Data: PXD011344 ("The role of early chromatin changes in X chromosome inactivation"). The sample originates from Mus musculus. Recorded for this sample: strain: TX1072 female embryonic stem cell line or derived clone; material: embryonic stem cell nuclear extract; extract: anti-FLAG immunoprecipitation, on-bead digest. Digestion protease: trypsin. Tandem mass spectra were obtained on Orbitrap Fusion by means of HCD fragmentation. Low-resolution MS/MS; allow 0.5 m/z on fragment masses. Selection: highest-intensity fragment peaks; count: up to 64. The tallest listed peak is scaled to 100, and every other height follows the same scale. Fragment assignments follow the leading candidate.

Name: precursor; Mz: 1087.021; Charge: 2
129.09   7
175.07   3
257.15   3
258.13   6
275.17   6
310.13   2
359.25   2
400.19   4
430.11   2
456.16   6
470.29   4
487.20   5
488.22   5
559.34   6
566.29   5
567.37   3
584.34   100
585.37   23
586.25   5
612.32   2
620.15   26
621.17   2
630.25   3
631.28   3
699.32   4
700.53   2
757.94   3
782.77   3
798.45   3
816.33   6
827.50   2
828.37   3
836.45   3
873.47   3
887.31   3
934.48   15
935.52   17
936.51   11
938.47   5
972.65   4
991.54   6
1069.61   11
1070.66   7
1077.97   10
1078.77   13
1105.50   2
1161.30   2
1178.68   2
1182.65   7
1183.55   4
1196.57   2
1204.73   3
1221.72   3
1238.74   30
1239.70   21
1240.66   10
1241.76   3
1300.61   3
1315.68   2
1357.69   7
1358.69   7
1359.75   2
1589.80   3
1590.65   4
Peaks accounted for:
ion	m/z
y2	275.17
y4	487.20
y5	584.34
y6	699.32
y7	828.37
y8	991.54
y11	1300.61
y12	1357.69
b3	359.25
b4	488.22
b5	559.34
b6	630.25
b8	816.33
b9	873.47
b11	1069.61
b12	1182.65
b15	1589.80
y1-18	129.09
y2-18	257.15
y2-17	258.13
y5-18	566.29
b6-18	612.32
b8-18	798.45
precursor-18^2	1077.97
precursor-17^2	1078.77
y5 13C	585.37
b11 13C	1070.66
b12 13C	1183.55
Assignment: TEKEAAGEGPVLYEDPPDQK [very strong, 99%]
PTMs: none; Molecular formula: C94H145N23O36; Explained intensity: 54%; Cleavages seen: 13 of 19; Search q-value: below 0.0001; Organism: Mus musculus; Order not shown by the fragments: T1-K3, G7-E8, P10-V11, P17-D18, Q19-K20